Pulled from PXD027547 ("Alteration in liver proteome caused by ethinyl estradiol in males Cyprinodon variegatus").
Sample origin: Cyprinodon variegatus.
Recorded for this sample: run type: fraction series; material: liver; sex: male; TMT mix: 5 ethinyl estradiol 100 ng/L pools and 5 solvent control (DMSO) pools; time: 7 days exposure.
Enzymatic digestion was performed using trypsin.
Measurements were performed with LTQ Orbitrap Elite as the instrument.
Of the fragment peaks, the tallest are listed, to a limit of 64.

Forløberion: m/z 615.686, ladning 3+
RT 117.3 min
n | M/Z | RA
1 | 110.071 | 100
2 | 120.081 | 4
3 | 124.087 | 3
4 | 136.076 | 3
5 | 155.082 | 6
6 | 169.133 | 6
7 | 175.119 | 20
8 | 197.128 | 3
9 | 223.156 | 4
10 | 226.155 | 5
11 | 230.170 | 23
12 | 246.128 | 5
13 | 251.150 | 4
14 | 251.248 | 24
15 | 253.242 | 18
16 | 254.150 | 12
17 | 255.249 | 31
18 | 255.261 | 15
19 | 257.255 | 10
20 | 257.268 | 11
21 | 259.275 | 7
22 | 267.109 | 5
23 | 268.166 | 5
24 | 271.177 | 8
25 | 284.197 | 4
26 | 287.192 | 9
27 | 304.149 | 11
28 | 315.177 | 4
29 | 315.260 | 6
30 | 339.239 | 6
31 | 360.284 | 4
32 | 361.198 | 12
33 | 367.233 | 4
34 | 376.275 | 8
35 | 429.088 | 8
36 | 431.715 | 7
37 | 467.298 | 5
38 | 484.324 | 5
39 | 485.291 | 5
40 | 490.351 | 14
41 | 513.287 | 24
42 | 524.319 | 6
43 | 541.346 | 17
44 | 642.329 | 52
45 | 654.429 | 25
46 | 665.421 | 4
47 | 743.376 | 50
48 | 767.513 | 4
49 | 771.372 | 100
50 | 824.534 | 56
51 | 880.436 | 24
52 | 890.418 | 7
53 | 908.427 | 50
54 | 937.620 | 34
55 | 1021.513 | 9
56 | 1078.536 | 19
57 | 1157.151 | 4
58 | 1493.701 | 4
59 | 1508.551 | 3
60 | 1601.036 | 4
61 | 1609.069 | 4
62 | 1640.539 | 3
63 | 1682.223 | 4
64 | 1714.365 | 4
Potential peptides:
1. [TMT6plex]-GPEEEHLGILGPVLR, probability 99%
PTMs: a TMT 6/10/11-plex tag on the N-terminus; Elemental formula: C80[13C]4H138N21[15N]O24; Monoisotopic mass: 1844.0359 Da; Share of listed intensity explained: 74%; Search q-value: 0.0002; Taxon: Cyprinodon variegatus; Observed mass: 1844.036 Da; Residues whose order the peaks leave open: P2-E3, P12-L14
Interpreted peaks:
- Imm-H, 110.071
- int GP, 155.082
- int PV-CO, 169.133
- y1, 175.119
- int PV, 197.128
- int HL-CO, 223.156
- cleaved tag, 230.170
- int HL, 251.150
- int GPV, 254.150
- int EH, 267.109
- int LGP, 268.166
- y5²⁺, 271.177
- int LGI, 284.197
- b1, 287.192
- int LGPV, 367.233
- y4-NH3, 467.298
- y4, 484.324
- a3, 485.291
- b3, 513.287
- y5-NH3, 524.319
- y5, 541.346
- b4, 642.329
- y6, 654.429
- a5, 743.376
- y7, 767.513
- b5, 771.372
- y8, 824.534
- a6, 880.436
- b6-H2O, 890.418
- b6, 908.427
- y9, 937.620
- b7, 1021.513
- b8, 1078.536